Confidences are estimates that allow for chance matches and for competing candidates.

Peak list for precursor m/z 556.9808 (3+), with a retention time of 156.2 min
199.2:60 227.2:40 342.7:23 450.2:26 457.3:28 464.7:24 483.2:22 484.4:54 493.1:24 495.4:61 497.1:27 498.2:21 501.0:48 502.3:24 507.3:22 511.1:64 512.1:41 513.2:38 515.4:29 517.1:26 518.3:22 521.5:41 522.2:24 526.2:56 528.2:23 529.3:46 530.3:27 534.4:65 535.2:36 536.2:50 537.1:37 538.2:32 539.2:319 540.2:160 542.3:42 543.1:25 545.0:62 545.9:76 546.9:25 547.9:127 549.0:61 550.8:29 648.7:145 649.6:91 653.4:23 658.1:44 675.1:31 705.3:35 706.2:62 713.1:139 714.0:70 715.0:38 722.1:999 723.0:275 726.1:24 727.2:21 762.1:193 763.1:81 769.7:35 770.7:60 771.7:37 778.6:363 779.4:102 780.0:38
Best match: unidentified

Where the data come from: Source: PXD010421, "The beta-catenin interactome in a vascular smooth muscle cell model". Sample: Rattus norvegicus. Sample conditions: strain: A10 (ATCC CRL-1476); material: aortic vascular smooth muscle cells; medium: high glucose DMEM with 10% fetal bovine serum; treatment: rabbit serum control pull-down; extract: immunoprecipitate eluate. For digestion, trypsin was used. Instrument: LTQ Orbitrap Elite; fragmentation: CID. The fragment scans are low resolution (about ±0.5 m/z).